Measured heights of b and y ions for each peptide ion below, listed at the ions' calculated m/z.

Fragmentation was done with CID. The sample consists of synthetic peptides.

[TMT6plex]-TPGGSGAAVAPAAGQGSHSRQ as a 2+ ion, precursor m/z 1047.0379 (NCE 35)
303.18	2	y2
331.22	11	b1
390.21	2	y3
485.29	2	b3
527.27	3	y4
542.31	2	b4
614.30	3	y5
629.35	4	b5
668.84	7	y14^2
671.32	7	y6
686.37	5	b6
757.40	15	b7
799.38	3	y7
828.44	29	b8
852.44	1	b18^2
856.40	16	y8
881.93	46	y20^2
895.95	2	b19^2
927.44	56	y9
974.00	33	b20^2
998.48	54	y10
1095.53	100	y11
1166.57	73	y12
1237.67	6	b13
1265.63	20	y13
1294.70	2	b14
1336.67	16	y14
1407.71	5	y15
1422.75	3	b15
1464.73	7	y16
1479.78	1	b16
1551.76	3	y17
1566.81	2	b17
1608.78	3	y18
1665.81	3	y19
1703.87	2	b18
1762.86	49	y20

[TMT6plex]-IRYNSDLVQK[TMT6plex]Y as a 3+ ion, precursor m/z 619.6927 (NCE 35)
250.18	1	b2^2
388.73	2	b4^2
432.25	2	b5^2
489.76	100	b6^2
539.34	16	y2
546.31	16	b7^2
595.84	25	b8^2
598.33	11	y8^2
659.87	10	b9^2
667.40	23	y3
757.91	1	y10^2
766.47	9	y4
838.50	1	b10^2
879.55	26	y5
978.52	4	b6
1081.61	1	y7
1091.60	4	b7
1190.67	3	b8

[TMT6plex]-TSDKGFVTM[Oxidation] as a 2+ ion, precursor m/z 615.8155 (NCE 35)
267.10	43	y2
349.68	1	y6^2
366.17	11	y3
418.25	1	b2
433.23	1	b6^2
450.71	4	y8^2
482.77	7	b7^2
513.24	5	y4
533.28	20	b3
570.26	7	y5
661.37	12	b4
718.39	5	b5
865.46	35	b6
964.53	100	b7
1065.58	26	b8

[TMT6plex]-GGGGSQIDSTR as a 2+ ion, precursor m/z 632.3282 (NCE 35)
276.17	3	y2
287.19	2	b1
344.21	3	b2
363.20	78	y3
401.23	1	b3
432.21	2	y8^2
458.26	3	b4
460.73	8	y9^2
478.23	14	y4
545.29	7	b5
591.31	3	y5
673.35	14	b6
786.43	14	b7
806.40	3	y7
901.46	100	b8
977.46	2	y10
988.49	3	b9
1089.54	5	b10

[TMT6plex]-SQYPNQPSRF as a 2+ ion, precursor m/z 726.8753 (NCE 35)
317.20	18	b1
317.67	1	y5^2
322.19	2	y2
374.69	1	y6^2
409.22	3	y3
445.26	49	b2
506.27	32	y4
608.32	84	b3
634.33	7	y5
644.34	42	b9^2
705.38	5	b4
748.37	5	y6
819.42	25	b5
845.43	100	y7
947.48	86	b6
1008.49	35	y8
1131.56	7	b8
1136.55	18	y9

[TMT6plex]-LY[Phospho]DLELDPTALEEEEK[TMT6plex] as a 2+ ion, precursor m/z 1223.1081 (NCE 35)
376.28	7	y1
505.32	3	y2
586.28	3	b2
589.31	2	y8^2
634.36	4	y3
637.84	1	y9^2
701.31	21	b3
763.40	5	y4
814.39	8	b4
816.41	3	y12^2
892.45	5	y5
930.47	1	y14^2
943.44	15	b5
1005.53	8	y6
1051.98	4	y15^2
1056.52	18	b6
1076.57	8	y7
1171.55	100	b7
1177.61	69	y8
1268.60	1	b8
1274.67	91	y9
1369.65	3	b9
1389.69	16	y10
1440.69	3	b10
1502.78	9	y11
1553.77	2	b11
1631.82	4	y12
1682.81	3	b12
1744.91	12	y13
1811.86	1	b13
1859.93	2	y14

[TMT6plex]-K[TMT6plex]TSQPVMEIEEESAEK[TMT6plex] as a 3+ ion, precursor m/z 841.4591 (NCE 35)
344.74	2	b2^2
376.28	24	y1
388.26	3	b3^2
396.72	2	y5^2
452.29	24	b4^2
500.81	9	b5^2
505.32	35	y2
550.35	35	b6^2
576.36	31	y3
587.43	5	b1
615.87	26	b7^2
663.39	54	y4
680.39	100	b8^2
688.48	2	b2
736.93	50	b9^2
775.51	5	b3
792.43	37	y5
801.45	91	b10^2
810.41	4	y12^2
865.97	62	b11^2
903.57	35	b4
917.95	2	y14^2
921.47	39	y6
930.49	99	b12^2
974.01	56	b13^2
1000.62	48	b5
1009.53	24	b14^2
1050.52	45	y7
1074.05	43	b15^2
1099.69	9	b6
1163.60	17	y8
1230.73	5	b7
1292.64	7	y9
1359.77	6	b8
1423.68	7	y10
1472.85	3	b9
1522.75	1	y11
1601.90	2	b10
1619.80	3	y12

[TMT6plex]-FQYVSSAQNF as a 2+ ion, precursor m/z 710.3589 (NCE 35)
280.13	18	y2
408.19	9	y3
505.30	9	b2
566.26	14	y5
653.29	45	y6
668.36	23	b3
752.36	9	y7
767.43	100	b4
854.46	32	b5
941.49	18	b6
1012.53	45	b7
1140.59	41	b8

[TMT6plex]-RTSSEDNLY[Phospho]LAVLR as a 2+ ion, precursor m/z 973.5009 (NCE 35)
288.20	2	y2
386.27	10	b1
387.27	6	y3
458.31	4	y4
487.32	2	b2
571.39	6	y5
574.35	4	b3
643.31	6	y10^2
661.38	3	b4
688.31	8	b9^2
730.35	2	y12^2
744.85	6	b10^2
780.37	21	b11^2
790.43	22	b5
814.42	9	y6
829.90	9	b12^2
886.45	11	b13^2
905.45	100	b6
927.51	12	y7
1019.50	5	b7
1041.55	88	y8
1132.58	6	b8
1156.58	18	y9
1285.62	1	y10
1372.65	7	y11
1375.61	3	b9
1459.68	6	y12
1488.69	5	b10
1559.73	4	b11
1560.73	15	y13
1658.80	6	b12
1771.88	10	b13

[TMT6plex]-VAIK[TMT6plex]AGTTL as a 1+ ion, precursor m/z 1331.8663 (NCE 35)
400.28	6	b2
513.36	11	b3
819.51	32	y6
870.62	100	b4
932.60	19	y7
941.65	70	b5
998.68	33	b6
1003.63	48	y8
1099.72	49	b7
1200.77	46	b8